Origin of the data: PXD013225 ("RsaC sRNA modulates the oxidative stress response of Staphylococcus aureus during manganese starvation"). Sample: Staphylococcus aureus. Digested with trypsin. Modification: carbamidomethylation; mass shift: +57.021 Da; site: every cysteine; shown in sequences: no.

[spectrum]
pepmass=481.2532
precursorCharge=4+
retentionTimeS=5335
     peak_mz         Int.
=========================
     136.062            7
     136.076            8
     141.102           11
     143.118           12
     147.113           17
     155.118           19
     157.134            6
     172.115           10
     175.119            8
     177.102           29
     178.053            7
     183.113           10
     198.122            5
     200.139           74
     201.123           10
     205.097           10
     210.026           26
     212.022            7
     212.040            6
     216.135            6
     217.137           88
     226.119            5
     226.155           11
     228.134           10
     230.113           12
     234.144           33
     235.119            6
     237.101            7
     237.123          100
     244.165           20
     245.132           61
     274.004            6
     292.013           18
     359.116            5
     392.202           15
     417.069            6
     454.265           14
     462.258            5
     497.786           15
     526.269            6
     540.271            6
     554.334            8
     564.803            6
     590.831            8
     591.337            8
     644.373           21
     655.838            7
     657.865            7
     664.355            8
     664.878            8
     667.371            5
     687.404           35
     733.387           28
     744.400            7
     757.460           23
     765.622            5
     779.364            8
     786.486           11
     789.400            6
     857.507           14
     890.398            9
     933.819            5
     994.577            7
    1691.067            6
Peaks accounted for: {"147.113": "y1+", "200.139": "a2+", "216.135": "y2-H2O+", "228.134": "b2+", "234.144": "y2+", "454.265": "int. PKLD", "462.258": "y4+", "497.786": "y9++", "554.334": "y10++", "667.371": "y12-NH3++", "687.404": "y6+", "733.387": "y13++", "786.486": "y7+", "857.507": "y8+", "994.577": "y9+"}
Assignment: NITQDQDIHAVPKLDSK (99%)
PTMs: none
Chemical formula: C82H136N24O29
Calculated mass: 1920.9905 Da
Precursor mass error: -3.5 ppm
Bond coverage: 10 of 16
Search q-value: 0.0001
Order not fixed by the main ion series: N1-I2, T3-Q4, D5-D7, P12-K13, L14-D15